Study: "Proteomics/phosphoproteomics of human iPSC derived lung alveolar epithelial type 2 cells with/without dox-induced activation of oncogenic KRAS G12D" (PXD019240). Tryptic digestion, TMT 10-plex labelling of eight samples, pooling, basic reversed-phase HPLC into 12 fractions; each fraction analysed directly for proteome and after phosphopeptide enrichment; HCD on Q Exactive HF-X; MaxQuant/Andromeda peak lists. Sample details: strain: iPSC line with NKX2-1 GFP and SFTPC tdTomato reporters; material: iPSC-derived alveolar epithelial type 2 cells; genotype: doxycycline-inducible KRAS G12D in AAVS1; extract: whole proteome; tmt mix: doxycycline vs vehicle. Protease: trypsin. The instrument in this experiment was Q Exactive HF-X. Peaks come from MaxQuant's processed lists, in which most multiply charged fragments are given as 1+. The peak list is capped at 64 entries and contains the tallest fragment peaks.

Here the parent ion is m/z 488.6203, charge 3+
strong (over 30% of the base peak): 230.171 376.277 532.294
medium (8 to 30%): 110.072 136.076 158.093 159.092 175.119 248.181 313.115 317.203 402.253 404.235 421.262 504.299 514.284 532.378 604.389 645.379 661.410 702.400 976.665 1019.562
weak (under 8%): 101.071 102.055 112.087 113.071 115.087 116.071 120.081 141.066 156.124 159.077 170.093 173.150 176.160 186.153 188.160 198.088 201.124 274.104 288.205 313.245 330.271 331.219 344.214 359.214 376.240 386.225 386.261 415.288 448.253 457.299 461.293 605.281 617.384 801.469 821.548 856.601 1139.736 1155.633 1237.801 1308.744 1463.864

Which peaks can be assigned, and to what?
101.071 -> imm(Q) | 230.171 -> intact tag | 274.104 -> int(TGD) | 317.203 -> b1 | 376.240 -> a2 | 376.277 -> y1 | 386.225 -> b2-H2O | 404.235 -> b2 | 504.299 -> a3 | 514.284 -> b3-H2O | 532.294 -> b3 | 604.389 -> y3 | 617.384 -> a4 | 645.379 -> b4 | 661.410 -> y4 | 702.400 -> b5 | 801.469 -> y6-H2O

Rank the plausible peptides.
1. [TMT6plex]-SSQIGTGDLK[TMT6plex]: very high

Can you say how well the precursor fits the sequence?
Computed m/z 488.6205, giving -0.4 ppm error.

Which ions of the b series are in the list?
b1, b2, b3, b4 and b5.

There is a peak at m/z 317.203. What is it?
m/z 317.203 is assigned as b1, that is, the first residue (S), charge 1+.

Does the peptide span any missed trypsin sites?
Missed cleavages: none.